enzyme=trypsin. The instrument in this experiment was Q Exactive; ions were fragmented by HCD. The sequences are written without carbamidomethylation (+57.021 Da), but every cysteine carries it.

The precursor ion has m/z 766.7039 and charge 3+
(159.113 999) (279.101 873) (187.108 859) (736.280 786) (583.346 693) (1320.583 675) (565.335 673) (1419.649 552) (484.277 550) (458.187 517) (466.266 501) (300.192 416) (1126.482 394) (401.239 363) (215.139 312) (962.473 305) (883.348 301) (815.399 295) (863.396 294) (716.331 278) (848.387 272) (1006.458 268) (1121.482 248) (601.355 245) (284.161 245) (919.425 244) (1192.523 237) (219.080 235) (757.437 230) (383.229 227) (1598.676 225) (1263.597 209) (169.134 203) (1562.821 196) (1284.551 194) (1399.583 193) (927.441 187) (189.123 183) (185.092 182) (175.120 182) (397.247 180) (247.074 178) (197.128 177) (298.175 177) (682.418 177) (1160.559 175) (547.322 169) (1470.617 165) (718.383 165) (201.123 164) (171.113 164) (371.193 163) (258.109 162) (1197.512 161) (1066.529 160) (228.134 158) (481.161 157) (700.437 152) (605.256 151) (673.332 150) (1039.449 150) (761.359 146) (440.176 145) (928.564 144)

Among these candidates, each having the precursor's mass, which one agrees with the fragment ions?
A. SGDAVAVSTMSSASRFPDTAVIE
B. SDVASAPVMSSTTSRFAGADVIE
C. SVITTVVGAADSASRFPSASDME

SVITTVVGAADSASRFPSASDME, choice C. Totals of matched b and y ions: 2 for A, 1 for B and 16 for C.

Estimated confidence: high, 99%
Peak assignments:
159.113,a2+
185.092,internal-PS
187.108,b2+
197.128,internal-IT-H2O
201.123,internal-TV
215.139,internal-IT
219.080,internal-DM-CO
228.134,internal-VGA
247.074,internal-DM
258.109,internal-AAD
279.101,y2+
300.192,b3+
383.229,b4-H2O+
401.239,b4+
458.187,internal-PSASD
481.161,y4+
484.277,b5-H2O+
583.346,b6-H2O+
601.355,b6+
682.418,b7-H2O+
736.280,y7+
883.348,y8+
1039.449,y9+
1126.482,y10+
1197.512,y11+
1284.551,y12+
1399.583,y13+
1470.617,y14+
1562.821,b16+
1598.676,y16+